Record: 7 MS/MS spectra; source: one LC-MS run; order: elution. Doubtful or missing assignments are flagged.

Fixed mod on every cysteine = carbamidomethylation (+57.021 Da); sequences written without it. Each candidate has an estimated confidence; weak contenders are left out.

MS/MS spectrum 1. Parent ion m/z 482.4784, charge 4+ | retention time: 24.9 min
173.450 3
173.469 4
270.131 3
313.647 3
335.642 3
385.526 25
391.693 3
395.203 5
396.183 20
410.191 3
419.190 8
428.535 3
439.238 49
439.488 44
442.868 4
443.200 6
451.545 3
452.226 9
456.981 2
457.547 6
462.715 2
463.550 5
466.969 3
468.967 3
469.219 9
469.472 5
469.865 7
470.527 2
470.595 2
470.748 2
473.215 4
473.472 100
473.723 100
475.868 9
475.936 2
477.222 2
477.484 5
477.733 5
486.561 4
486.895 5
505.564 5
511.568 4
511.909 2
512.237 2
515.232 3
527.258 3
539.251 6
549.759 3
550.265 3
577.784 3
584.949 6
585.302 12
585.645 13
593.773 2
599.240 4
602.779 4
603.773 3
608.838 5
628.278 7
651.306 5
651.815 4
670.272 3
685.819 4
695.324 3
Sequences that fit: not identified
Observed mass: 1925.884 Da

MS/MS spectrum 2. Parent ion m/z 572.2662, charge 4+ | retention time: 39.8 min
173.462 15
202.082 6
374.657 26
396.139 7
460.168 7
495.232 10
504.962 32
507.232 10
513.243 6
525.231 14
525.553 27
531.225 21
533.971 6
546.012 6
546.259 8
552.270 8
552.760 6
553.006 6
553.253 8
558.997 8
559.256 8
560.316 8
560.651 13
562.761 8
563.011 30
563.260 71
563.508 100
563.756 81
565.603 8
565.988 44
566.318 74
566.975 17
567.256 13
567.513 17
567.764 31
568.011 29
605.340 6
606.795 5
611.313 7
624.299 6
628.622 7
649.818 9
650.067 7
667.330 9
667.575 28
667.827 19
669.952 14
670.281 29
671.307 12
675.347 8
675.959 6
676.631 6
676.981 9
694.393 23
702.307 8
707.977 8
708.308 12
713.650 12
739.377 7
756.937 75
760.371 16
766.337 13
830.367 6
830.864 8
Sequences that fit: unidentified
Observed mass: 2285.036 Da

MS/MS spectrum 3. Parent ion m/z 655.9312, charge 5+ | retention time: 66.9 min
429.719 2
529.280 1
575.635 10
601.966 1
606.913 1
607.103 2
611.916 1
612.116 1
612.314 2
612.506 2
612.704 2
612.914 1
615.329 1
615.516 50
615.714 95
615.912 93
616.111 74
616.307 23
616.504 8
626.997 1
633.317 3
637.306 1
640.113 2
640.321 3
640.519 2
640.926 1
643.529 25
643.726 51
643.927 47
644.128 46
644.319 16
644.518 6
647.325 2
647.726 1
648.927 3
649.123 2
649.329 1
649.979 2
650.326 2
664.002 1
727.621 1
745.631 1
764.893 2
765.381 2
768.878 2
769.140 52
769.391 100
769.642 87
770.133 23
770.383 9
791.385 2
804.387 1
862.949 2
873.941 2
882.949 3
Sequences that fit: unidentified
Observed mass: 3274.620 Da

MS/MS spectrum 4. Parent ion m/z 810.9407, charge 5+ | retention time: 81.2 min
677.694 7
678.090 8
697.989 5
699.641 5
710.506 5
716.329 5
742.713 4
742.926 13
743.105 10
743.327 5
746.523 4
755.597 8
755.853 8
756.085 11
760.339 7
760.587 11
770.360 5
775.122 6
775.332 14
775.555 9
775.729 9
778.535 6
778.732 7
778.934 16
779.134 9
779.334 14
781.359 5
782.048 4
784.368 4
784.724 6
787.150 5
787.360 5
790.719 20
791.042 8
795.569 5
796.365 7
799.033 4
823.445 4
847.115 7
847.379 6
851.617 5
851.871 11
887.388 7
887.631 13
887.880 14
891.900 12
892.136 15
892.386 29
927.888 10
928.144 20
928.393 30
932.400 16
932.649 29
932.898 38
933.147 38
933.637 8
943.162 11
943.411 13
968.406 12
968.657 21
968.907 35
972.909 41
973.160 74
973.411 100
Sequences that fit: unknown
Observed mass: 4049.667 Da

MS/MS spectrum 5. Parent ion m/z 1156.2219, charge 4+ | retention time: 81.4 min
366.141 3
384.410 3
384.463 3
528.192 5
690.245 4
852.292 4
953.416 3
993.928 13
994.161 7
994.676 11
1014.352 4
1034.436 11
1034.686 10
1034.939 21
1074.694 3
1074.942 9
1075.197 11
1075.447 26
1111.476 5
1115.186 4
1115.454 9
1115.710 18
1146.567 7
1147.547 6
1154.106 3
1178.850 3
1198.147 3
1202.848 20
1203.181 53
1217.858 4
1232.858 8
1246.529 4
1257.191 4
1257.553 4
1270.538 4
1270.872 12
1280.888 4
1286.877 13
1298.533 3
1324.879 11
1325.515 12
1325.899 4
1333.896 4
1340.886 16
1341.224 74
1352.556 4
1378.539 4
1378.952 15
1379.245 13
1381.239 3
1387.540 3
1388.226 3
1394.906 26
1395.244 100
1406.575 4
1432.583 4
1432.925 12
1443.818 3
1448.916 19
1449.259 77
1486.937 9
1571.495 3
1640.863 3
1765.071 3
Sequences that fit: unassigned
Observed mass: 4620.858 Da

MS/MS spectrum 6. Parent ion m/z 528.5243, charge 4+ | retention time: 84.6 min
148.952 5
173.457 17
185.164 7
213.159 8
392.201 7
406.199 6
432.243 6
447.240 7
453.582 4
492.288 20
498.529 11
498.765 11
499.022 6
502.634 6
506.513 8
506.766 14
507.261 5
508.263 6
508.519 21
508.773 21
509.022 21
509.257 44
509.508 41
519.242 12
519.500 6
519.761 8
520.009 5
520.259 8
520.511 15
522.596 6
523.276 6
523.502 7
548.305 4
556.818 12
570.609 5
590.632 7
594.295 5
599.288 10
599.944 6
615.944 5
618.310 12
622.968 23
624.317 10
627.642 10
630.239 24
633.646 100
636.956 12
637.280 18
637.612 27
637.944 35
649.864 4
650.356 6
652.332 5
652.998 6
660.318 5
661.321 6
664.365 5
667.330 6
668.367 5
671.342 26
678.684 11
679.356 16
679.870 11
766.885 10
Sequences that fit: no peptide assigned
Observed mass: 2110.068 Da

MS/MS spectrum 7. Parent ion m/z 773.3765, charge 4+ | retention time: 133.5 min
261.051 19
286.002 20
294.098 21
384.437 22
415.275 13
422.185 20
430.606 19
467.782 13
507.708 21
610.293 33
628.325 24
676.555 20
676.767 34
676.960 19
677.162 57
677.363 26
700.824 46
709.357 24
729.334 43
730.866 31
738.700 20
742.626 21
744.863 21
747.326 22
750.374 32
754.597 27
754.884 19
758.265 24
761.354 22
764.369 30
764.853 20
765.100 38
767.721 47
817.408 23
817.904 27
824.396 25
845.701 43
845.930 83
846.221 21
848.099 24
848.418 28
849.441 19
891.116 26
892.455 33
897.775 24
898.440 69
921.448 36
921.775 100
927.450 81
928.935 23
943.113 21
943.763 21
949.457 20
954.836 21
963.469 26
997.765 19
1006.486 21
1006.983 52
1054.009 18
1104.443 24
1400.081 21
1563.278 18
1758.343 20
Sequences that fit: no reliable match
Observed mass: 3089.477 Da

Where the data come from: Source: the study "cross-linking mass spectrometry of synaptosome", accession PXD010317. Sample from Mus musculus. Recorded for this sample: run type: fraction series; strain: C57BL/6; material: hippocampus; extract: synaptosome fraction; treatment: DSSO cross-linking; fraction: SCX fraction 18. Digestion was done with trypsin. The instrument in this experiment was LTQ Orbitrap Elite; ions were fragmented by CID.